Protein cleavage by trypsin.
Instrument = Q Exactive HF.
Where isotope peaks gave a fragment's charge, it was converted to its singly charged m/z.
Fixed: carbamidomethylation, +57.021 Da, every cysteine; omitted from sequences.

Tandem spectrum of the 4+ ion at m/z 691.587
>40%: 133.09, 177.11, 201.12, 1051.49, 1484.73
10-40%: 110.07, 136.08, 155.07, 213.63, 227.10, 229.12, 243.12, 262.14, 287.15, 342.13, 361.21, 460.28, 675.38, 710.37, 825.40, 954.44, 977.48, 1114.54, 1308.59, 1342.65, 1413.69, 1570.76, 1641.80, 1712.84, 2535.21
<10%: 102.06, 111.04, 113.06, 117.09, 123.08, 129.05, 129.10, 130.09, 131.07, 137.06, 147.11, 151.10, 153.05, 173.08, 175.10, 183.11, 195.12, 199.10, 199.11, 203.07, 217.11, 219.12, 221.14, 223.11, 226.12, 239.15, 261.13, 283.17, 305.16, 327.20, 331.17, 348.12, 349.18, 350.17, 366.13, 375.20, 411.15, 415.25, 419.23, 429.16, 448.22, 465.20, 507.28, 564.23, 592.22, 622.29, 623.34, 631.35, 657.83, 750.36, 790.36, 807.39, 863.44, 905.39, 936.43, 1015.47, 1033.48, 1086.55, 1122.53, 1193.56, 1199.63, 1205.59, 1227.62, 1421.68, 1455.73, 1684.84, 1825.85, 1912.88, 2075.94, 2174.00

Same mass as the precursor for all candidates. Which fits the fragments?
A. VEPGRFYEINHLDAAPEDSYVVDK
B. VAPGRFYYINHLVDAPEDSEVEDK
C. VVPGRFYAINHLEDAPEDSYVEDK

Pick A, VEPGRFYEINHLDAAPEDSYVVDK. Matched b and y ions per candidate: 22 for A, 2 for B and 2 for C.

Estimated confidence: 99%
Peak assignments: 147.11 y1+, 262.14 y2+, 361.21 y3+, 460.28 y4+, 623.34 y5+, 710.37 y6+, 825.40 y7+, 954.44 y8+, 1051.49 y9+, 1122.53 y10+, 1193.56 y11+, 1308.59 y12+, 1421.68 y13+, 2535.21 y22+, 229.12 b2+, 1205.59 b10+, 1342.65 b11+, 448.22 b11+++, 1455.73 b12+, 1570.76 b13+, 1641.80 b14+, 1712.84 b15+, 129.10 y1-H2O+, 130.09 y1-NH3+, 807.39 y7-H2O+, 936.43 y8-H2O+, 1033.48 y9-H2O+, 201.12 a2+, 1684.84 a15+, 199.11 int(EP-CO), 203.07 int(DS), 227.10 int(EP), 342.13 int(PED), 348.12 int(DSY-H2O), 350.17 int(SYV), 366.13 int(DSY), 429.16 int(PEDS), 465.20 int(DSYV), 592.22 int(PEDSY), 750.36 int(PGRFYE), 102.06 imm(E), 110.07 imm(H), 136.08 imm(Y)